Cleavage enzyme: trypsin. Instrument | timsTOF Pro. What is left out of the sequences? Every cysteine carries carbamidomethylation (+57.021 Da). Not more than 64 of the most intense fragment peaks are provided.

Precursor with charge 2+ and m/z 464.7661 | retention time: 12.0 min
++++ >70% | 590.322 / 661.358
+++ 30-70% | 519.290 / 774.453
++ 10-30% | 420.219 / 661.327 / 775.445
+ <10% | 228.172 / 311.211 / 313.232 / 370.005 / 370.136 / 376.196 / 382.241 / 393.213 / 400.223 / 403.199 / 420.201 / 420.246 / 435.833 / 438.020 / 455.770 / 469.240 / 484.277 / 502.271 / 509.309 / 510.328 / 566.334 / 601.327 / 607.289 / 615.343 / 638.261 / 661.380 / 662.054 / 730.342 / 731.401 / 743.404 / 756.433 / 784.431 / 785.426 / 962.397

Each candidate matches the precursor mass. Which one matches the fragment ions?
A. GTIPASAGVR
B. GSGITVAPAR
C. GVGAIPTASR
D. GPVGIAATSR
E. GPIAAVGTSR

Candidate E, GPIAAVGTSR.

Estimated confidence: 0.99
Identified fragments: {"420.219": "y_4", "519.290": "y_5", "590.322": "y_6", "661.358": "y_7", "774.453": "y_8", "509.309": "b_6", "566.334": "b_7", "403.199": "y_4-17", "502.271": "y_5-17", "756.433": "y_8-18"}